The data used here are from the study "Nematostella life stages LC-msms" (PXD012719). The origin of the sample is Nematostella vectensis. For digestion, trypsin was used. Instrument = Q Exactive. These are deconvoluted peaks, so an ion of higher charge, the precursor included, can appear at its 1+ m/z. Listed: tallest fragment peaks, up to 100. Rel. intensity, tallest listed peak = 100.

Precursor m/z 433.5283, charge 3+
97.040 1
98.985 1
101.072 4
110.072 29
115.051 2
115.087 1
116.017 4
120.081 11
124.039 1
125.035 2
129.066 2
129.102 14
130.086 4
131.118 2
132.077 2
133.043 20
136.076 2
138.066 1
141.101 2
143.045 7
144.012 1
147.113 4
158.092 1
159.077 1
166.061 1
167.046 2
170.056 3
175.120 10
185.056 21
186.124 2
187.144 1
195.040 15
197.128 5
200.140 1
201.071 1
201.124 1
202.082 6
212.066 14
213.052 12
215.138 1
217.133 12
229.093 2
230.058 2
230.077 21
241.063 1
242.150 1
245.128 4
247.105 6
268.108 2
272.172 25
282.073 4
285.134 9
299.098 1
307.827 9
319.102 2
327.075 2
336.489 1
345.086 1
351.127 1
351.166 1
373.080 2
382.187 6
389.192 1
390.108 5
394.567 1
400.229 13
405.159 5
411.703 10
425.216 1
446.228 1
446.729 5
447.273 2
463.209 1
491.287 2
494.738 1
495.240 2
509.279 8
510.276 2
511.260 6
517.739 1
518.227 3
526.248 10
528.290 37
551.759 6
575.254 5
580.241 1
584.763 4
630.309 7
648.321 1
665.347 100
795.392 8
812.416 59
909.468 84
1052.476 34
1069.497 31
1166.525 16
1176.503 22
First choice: DNC[Carbamidomethyl]PFHQQPR
Reliability: secure, 99%
Calculated mass: 1297.5622 Da
Matched intensity: 71%
From protein: Uncharacterized protein (NEMVEDRAFT_v1g236715, A7RX67)
Protein positions: 296-305
Protein's organism: Nematostella vectensis
Peak annotations:
  101.072 imm. Q
  110.072 imm. H
  120.081 imm. F
  133.043 imm. C(cam)
  158.092 y1-NH3+
  175.120 y1+
  202.082 a2+
  212.066 b2-H2O+
  213.052 b2-NH3+
  217.133 PF-CO internal
  230.077 b2+
  245.128 PF internal
  272.172 y2+
  285.134 FH internal
  373.080 b3-NH3+
  382.187 PFH internal
  390.108 b3+
  400.229 y3+
  405.159 C[Carbamidomethyl]PF internal
  446.729 y7-NH3++
  510.276 y4-H2O+
  511.260 y4-NH3+
  528.290 y4+
  648.321 y5-NH3+
  665.347 y5+
  795.392 y6-NH3+
  812.416 y6+
  909.468 y7+
  1052.476 y8-NH3+
  1069.497 y8+
  1166.525 y9-NH3+